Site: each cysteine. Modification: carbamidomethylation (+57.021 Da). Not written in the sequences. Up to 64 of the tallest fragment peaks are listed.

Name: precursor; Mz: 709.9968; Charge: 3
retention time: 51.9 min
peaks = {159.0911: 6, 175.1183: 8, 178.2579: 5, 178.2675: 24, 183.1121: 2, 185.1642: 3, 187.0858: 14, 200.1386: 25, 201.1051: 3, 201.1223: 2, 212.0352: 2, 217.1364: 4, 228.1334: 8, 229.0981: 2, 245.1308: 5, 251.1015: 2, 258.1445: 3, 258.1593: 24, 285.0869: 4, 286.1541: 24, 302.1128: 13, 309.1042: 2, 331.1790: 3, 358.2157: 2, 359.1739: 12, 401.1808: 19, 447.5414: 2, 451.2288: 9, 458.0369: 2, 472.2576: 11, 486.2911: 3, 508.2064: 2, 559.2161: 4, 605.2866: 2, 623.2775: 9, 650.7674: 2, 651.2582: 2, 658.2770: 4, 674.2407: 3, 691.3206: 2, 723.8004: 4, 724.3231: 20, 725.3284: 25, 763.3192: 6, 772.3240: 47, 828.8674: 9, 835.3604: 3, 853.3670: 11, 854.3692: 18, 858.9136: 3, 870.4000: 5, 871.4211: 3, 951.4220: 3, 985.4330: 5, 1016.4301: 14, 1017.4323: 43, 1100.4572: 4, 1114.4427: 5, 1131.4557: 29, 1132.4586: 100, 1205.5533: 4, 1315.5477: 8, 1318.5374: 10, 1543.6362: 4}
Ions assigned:
mz,ion
605.2866,y5
870.4000,y8 +GAH
985.4330,y9 +D
1100.4572,y10 +D
1315.5477,y13 +GSA
658.2770,y13 2+
723.8004,y14 2+ +M
1543.6362,y15 +P
772.3240,y15 2+
828.8674,y16 2+ +L
228.1334,b2 +NI
359.1739,b3 +M
472.2576,b4 +L
258.1445,y2-H2O
763.3192,y15-H2O 2+
200.1386,a2
331.1790,a3
358.2157,internal IML
559.2161,internal PMGSAD
Best match: NIMLLPMGSADDGAHSQNEK
Confidence in the match: 0.99
PTMs: none
Molecular formula: C87H142N26O32S2
Error: -1.8 ppm
Another precursor seems to contribute: VWDYETGDFER (2+), giving y1 175.1183, b2 286.1541, b3 401.1808, y3 451.2288, y5 623.2775, y6 724.3231, y7 853.3670, y8 1016.4301, y9 1131.4557

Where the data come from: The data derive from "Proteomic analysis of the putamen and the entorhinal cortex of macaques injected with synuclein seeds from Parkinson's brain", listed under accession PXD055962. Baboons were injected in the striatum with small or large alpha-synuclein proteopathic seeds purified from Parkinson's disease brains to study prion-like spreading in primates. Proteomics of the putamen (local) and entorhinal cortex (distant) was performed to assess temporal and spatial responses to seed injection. Experimental condition: organism: Papio (baboon). The protease here was trypsin. The instrument was Orbitrap Fusion Lumos, and the fragmentation method was HCD.